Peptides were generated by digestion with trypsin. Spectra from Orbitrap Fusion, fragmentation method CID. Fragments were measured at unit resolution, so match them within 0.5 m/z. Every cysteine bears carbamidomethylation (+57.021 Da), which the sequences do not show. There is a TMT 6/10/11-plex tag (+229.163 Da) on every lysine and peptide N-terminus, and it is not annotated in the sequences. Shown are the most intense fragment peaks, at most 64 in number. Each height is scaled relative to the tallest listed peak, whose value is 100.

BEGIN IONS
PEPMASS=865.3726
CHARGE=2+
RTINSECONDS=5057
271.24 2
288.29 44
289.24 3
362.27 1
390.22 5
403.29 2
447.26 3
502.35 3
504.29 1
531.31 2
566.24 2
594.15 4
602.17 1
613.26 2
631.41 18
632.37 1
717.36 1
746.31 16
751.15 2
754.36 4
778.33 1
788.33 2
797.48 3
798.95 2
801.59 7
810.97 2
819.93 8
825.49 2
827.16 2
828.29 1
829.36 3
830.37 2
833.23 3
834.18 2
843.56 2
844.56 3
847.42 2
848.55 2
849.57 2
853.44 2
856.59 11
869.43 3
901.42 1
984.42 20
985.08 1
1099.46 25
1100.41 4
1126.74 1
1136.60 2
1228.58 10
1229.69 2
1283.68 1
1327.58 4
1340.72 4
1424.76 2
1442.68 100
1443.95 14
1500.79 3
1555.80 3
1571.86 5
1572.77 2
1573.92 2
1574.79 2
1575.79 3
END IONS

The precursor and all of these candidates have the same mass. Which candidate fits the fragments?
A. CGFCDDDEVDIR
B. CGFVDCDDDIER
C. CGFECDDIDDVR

Select A (CGFCDDDEVDIR). b and y ion matches: 19 for A, 7 for B and 9 for C.

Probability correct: 99%
Explained peaks:
  271.24 y2-NH3
  288.29 y2
  362.27 a1
  390.22 b1
  403.29 y3
  447.26 b2
  502.35 y4
  631.41 y5
  632.37 y5 13C
  746.31 y6
  754.36 b4
  844.56 y7-NH3
  856.59 parent-H2O++
  869.43 b5
  984.42 b6
  1099.46 b7
  1100.41 b7 13C
  1228.58 b8
  1229.69 b8 13C
  1327.58 b9
  1340.72 y11
  1442.68 b10
  1555.80 b11